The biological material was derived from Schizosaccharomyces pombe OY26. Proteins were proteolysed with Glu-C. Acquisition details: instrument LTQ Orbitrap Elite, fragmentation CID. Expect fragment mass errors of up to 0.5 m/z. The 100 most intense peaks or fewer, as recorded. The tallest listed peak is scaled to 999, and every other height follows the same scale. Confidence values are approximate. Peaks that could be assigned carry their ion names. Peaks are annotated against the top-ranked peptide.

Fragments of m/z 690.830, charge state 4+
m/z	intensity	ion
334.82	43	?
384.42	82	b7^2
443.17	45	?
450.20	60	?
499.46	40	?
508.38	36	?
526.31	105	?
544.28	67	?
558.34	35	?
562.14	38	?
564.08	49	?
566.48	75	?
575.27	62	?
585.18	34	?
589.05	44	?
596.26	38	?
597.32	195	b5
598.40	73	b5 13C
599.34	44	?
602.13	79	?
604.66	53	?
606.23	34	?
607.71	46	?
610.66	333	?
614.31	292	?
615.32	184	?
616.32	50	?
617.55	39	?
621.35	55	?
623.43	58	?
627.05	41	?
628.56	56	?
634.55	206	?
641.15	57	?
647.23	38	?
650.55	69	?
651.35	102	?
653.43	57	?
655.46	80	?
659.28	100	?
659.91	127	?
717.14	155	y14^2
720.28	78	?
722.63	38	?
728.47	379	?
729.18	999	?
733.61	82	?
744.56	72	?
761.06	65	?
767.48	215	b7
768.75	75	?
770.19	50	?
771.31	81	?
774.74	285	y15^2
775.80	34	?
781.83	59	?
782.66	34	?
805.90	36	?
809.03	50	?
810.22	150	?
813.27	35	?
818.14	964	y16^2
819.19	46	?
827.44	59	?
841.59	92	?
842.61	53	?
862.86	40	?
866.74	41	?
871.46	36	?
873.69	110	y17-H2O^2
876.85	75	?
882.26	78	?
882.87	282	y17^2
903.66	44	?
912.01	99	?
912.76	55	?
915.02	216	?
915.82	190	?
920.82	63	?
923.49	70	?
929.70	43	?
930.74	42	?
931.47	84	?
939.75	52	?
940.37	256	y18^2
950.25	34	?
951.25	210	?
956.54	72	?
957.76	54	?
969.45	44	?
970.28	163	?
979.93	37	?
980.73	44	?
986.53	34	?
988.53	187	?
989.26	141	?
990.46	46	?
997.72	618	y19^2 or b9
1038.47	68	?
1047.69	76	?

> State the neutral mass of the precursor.
The m/z less the proton mass (1.00728), all multiplied by 4, is 2759.291 Da.

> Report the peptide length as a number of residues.
Residue count: 26.

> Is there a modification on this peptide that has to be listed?
No modifications to list.

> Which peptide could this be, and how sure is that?
HQALFAVDDESDDDASTLATSKQKPA
Est. probability: 99%
Alternatives: none in contention

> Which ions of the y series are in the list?
y14, y15, y16, y17 and y18.